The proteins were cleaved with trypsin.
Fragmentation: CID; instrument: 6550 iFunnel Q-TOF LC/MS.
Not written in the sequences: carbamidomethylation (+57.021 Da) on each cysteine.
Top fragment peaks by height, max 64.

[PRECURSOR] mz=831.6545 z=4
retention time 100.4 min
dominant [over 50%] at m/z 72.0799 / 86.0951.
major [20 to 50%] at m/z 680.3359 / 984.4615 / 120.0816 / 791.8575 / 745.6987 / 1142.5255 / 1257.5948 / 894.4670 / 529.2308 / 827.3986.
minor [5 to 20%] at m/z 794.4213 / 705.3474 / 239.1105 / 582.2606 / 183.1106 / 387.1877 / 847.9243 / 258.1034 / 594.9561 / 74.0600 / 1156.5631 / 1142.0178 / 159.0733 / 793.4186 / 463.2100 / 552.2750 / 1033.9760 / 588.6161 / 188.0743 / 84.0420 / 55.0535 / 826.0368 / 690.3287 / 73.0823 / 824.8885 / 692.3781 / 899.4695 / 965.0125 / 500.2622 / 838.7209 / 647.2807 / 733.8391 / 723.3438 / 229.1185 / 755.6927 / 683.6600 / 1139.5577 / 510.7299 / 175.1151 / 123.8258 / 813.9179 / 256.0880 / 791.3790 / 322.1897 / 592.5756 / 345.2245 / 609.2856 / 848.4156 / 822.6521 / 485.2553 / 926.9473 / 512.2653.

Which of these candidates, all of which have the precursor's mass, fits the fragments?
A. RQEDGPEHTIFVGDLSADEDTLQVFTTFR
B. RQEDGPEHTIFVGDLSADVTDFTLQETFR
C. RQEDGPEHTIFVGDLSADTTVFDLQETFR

The answer is RQEDGPEHTIFVGDLSADVTDFTLQETFR, option B. Matches (b and y ions) = 7 for A, 16 for B and 11 for C.

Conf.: high
Fragment assignments: 72.0799 = imm(V), 73.0823 = imm(V) isotope, 74.0600 = imm(T), 86.0951 = imm(L/I), 120.0816 = imm(F), 229.1185 = internal DL, 322.1897 = y2, 387.1877 = internal DLSA, 512.2653 = y8-18(2+), 529.2308 = b4, 552.2750 = y4, 680.3359 = y5, 705.3474 = b12(2+), 723.3438 = b20(3+), 791.3790 = b14(2+), 793.4186 = y6, 827.3986 = parent-17(4+), 847.9243 = b15(2+), 894.4670 = y7, 926.9473 = b17(2+), 984.4615 = b18(2+), 1033.9760 = b19(2+), 1139.5577 = y9-17, 1142.0178 = b21(2+), 1142.5255 = b21(2+) isotope, 1156.5631 = y9, 1257.5948 = y10